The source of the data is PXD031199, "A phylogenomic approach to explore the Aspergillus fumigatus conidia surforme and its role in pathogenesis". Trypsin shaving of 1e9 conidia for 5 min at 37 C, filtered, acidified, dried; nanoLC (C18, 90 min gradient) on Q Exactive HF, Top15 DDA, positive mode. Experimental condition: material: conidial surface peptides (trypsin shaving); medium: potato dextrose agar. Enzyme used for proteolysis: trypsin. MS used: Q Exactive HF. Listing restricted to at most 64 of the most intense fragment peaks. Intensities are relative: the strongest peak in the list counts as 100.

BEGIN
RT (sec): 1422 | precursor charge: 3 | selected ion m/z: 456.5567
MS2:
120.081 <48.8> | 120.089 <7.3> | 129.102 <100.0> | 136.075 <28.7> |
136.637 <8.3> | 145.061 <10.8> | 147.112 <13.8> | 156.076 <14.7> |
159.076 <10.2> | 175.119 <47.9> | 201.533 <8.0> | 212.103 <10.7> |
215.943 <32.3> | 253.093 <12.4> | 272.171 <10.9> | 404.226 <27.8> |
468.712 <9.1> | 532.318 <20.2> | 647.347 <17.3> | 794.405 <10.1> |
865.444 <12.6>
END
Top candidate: SGTQEAFDKTQR
How sure: 99%
Formula: C56H90N18O22
Precursor mass error: +0.4 ppm
Intensity explained: 45%
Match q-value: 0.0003
Annotated peaks:
120.081	imm. F
175.119	y1
404.226	y3
532.318	y4
647.347	y5
865.444	y7
145.061	b2
159.076	GT internal
794.405	y6